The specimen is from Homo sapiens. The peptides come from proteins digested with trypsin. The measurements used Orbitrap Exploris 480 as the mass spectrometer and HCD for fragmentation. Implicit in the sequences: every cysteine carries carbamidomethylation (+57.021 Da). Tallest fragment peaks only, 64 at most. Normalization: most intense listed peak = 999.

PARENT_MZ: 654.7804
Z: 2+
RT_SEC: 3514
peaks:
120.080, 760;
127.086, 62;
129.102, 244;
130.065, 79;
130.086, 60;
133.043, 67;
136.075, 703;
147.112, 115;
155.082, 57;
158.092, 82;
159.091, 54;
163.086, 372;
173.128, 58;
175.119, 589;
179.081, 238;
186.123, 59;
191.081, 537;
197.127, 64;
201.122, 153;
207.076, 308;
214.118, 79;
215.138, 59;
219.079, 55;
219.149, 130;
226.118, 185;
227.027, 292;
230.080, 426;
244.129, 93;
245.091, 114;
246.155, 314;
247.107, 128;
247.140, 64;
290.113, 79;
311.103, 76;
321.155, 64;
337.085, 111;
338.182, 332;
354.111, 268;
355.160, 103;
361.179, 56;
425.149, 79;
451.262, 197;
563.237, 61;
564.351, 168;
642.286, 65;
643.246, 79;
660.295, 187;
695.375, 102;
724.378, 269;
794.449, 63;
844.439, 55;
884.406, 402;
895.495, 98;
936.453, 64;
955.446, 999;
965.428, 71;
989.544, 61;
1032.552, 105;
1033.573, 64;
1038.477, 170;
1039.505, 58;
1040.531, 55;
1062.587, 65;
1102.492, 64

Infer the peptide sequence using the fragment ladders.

Charge 2+ and m/z 654.7804 put the neutral mass of the precursor at 1307.546 Da.

The y series goes from the C-terminus, and its starting value is water plus a proton (19.018):
y1 175.119: +156.101 = R
y2 338.182: +163.063 = Y
y3 451.262: +113.080 = L/I
y4 564.351: +113.089 = L/I
y5 724.378: +160.027 = C(+57.02)
y6 884.406: +160.028 = C(+57.02)
y7 955.446: +71.040 = A
y8 1102.492: +147.046 = M(+15.99)
MH+ - last y ion: 206.06 = Y with the terminal +43.01

Take a proton (1.007) as the start and read the b series from the N-terminus:
b1 207.076: +206.069 = Y with the terminal +43.01
b2 354.111: +147.035 = M(+15.99)
b3 425.149: +71.038 = A

Match: [Carbamyl]-YM[Oxidation]ACCLLYR, calculated mass 1307.546 Da. Note that the steps do not separate L from I.

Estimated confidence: probable
Peak annotations: [(133.043, "C(cam) immonium"), (136.075, "Y immonium"), (158.092, "y1-17"), (175.119, "y1"), (179.081, "a1"), (207.076, "b1"), (219.079, "int(M[Oxidation]A)"), (290.113, "b2-64"), (321.155, "y2-17"), (338.182, "y2"), (354.111, "b2"), (425.149, "b3"), (451.262, "y3"), (564.351, "y4"), (724.378, "y5"), (884.406, "y6"), (955.446, "y7"), (1038.477, "y8-64"), (1102.492, "y8")]